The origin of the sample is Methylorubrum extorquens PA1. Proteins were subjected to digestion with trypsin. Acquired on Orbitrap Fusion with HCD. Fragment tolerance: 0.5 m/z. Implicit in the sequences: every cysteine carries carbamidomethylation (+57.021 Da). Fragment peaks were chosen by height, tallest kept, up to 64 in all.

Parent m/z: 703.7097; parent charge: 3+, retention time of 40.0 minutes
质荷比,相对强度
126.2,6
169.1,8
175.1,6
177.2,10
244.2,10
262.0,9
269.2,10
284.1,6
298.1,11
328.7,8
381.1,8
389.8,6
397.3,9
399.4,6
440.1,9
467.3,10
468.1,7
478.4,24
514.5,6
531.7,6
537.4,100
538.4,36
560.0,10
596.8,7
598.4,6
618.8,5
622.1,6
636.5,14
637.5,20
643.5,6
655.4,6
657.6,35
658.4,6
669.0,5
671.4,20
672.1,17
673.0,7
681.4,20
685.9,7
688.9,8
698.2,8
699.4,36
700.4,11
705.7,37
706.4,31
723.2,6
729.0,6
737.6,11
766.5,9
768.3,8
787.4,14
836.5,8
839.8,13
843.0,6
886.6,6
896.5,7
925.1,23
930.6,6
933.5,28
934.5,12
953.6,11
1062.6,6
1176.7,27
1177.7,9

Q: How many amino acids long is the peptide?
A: Residues: 21.

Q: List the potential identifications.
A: RPSSAVTPPPADPAEVPPPAR [very strong]

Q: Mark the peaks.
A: 537.4 = y5; 705.7 = y14^2; 699.4 = b7; 538.4 = y5 isotope; 657.6 = y13^2; 933.5 = y9; 1176.7 = b12; 637.5 = b13^2; 681.4 = b7-H2O; 636.5 = y6; 934.5 = y9 isotope; 737.6 = b15^2; 700.4 = b7 isotope; 269.2 = y5^2; 467.3 = y9^2; 1177.7 = b12 isotope; 836.5 = y8; 175.1 = y1; 598.4 = b6